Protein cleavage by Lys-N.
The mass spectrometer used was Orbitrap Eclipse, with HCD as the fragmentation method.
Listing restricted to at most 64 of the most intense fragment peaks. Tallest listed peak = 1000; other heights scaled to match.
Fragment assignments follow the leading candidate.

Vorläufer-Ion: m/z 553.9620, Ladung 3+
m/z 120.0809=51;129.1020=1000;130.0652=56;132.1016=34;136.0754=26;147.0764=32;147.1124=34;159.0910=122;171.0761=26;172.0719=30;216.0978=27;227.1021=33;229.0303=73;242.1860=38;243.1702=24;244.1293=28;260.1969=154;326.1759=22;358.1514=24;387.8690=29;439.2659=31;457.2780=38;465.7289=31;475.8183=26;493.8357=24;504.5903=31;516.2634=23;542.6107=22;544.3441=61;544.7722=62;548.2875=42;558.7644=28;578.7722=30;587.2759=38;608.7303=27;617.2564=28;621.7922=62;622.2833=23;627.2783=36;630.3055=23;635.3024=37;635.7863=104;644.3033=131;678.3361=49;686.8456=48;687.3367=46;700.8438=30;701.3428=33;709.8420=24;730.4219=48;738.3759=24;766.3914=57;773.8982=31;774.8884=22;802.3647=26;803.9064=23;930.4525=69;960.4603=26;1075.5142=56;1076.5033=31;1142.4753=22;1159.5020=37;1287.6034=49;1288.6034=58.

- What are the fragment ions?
  132.1016 [y_1], 159.0910 [Imm-W], 216.0978 [internal GGT], 242.1860 [y_2-H2O], 243.1702 [y_2-NH3], 260.1969 [y_2], 326.1759 [b_4-H2O], 358.1514 [internal WGN], 439.2659 [b_5-H2O], 457.2780 [b_5], 465.7289 [b_9++], 544.3441 [y_5], 548.2875 [precursor-NH3+++], 558.7644 [b_10++], 578.7722 [b_11-NH3++], 587.2759 [b_11++], 635.3024 [b_12-H2O++], 635.7863 [b_12-NH3++], 644.3033 [b_12++], 700.8438 [b_13++], 701.3428 [b_13++ iso1], 730.4219 [y_6], 766.3914 [y_14++], 930.4525 [b_9], 1075.5142 [y_9], 1287.6034 [b_12], 1288.6034 [b_12 iso1]

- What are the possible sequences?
  KGGTLKDDDWGNIKI
Match probability: 99%

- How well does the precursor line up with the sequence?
  m/z (calc) = 553.9615; error = +0.8 ppm.

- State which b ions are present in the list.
  b5, b9, b10, b11, b12 and b13.

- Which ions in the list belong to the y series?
  y1, y2, y5, y6, y9 and y14.